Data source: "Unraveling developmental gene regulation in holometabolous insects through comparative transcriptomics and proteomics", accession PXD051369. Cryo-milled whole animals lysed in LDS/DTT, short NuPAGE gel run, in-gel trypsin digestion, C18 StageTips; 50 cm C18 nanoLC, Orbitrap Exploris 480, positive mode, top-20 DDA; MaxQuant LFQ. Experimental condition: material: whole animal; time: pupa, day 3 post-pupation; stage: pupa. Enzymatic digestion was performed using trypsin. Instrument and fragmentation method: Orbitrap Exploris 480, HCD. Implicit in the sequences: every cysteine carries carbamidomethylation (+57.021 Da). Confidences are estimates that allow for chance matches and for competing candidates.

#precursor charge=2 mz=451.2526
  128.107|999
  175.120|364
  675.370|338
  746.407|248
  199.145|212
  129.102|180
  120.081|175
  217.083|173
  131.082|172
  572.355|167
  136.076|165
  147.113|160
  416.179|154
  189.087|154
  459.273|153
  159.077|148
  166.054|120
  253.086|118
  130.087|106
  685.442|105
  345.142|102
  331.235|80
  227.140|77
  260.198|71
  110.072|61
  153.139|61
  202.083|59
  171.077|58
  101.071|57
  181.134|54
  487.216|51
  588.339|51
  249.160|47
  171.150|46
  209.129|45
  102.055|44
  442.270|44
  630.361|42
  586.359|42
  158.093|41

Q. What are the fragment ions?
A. y1 +K (147.113); y2 +L (260.198); y3 +A (331.235); y5 +EQ (588.339); y6 +S (675.370); y7 +A (746.407); b2 +(ac)-LA (227.140); y1-H2O (129.102); y1-NH3 (130.087); y4-NH3 (442.270); b2-H2O (209.129); a1 (128.107); a2 (199.145); AS-CO internal (131.082); AS internal (159.077); SE-CO internal (189.087); SE internal (217.083); SEQ internal (345.142); ASEQ internal (416.179); Imm-Q (101.071); Imm-E (102.055)

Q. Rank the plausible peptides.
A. (ac)-LASEQALK - 85%

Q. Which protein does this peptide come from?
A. GB1/RHD3-type G domain-containing protein (101737960, A0A8R2ANI8), residues 619 to 626.

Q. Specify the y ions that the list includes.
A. y1, y2, y3, y5, y6 and y7.

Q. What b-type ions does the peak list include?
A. b2.

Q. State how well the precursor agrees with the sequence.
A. Expected m/z 451.2531; deviation -1.1 ppm.